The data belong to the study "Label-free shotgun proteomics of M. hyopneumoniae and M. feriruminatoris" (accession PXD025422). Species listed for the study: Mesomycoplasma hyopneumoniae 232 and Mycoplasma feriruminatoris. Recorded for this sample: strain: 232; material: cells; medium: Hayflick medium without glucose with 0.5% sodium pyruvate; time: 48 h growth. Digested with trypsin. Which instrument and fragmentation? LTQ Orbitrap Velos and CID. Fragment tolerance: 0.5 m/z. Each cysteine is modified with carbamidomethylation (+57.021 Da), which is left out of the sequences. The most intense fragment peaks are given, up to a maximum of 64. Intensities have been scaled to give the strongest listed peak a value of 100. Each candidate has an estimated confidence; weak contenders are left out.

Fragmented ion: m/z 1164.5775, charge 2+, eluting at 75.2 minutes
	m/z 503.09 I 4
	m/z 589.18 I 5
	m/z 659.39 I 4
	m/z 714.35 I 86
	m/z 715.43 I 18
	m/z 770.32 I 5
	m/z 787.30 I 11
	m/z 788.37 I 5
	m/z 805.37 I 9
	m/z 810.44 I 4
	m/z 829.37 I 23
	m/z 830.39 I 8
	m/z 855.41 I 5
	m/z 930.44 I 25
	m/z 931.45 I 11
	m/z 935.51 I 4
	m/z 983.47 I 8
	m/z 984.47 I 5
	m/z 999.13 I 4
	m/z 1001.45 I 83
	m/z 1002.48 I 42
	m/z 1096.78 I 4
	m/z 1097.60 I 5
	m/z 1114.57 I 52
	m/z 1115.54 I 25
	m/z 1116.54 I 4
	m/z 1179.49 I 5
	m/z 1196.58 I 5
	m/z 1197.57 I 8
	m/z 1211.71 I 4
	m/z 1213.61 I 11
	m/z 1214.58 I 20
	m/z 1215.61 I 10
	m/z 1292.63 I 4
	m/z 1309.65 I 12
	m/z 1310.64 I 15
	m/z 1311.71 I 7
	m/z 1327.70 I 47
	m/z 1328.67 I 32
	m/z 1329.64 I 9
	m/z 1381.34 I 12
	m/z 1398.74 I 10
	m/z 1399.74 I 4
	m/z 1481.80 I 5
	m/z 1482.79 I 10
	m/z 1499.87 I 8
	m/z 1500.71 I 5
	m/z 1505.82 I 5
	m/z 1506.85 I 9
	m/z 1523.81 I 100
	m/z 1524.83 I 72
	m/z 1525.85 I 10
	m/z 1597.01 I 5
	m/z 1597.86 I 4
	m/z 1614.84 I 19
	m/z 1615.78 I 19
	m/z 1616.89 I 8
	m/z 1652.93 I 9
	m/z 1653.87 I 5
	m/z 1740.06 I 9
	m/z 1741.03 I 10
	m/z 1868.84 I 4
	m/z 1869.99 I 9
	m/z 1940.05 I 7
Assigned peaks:
714.35,y6
829.37,y7
930.44,y8
1114.57,y10
1213.61,y11
1327.70,y12
1523.81,y14
1652.93,y15
1740.06,y16
1868.84,y17
999.13,y18(2+)
589.18,b5
805.37,b7
1115.54,b10
1214.58,b11
1398.74,b13
1499.87,b14
1614.84,b15
1505.82,y14-H2O
1506.85,y14-NH3
659.39,b6-NH3
787.30,b7-H2O
1197.57,b11-NH3
1481.80,b14-H2O
1482.79,b14-NH3
983.47,b9-H2O or y9-H2O
1001.45,y9 or b9
1309.65,b12-H2O or y12-H2O
1310.64,b12-NH3 or y12-NH3
715.43,y6+i
830.39,y7+i
931.45,y8+i
1116.54,b10+i
1215.61,b11+i
1328.67,y12+i
1399.74,b13+i
1500.71,b14+i
1524.83,y14+i
1615.78,b15+i
1653.87,y15+i
1741.03,y16+i
Proposed sequence: SMLQESEPVNVIATDPNLNEK
ID confidence: 99%
Other candidates: nothing close
Modifications: none
Calculated monoisotopic mass: 2327.1315 Da
Error: +3.8 ppm
Intensity explained: 83%
Bonds covered: 11 of 20
Protein: DNA-directed RNA polymerase subunit beta (rpoB, Q5ZZS1)
Residues: 380-400
Organism: Mesomycoplasma hyopneumoniae
Observed mass: 2327.140 Da
Residues the ladder does not order: S1-L3, P8-V9, I12-A13, P16-K21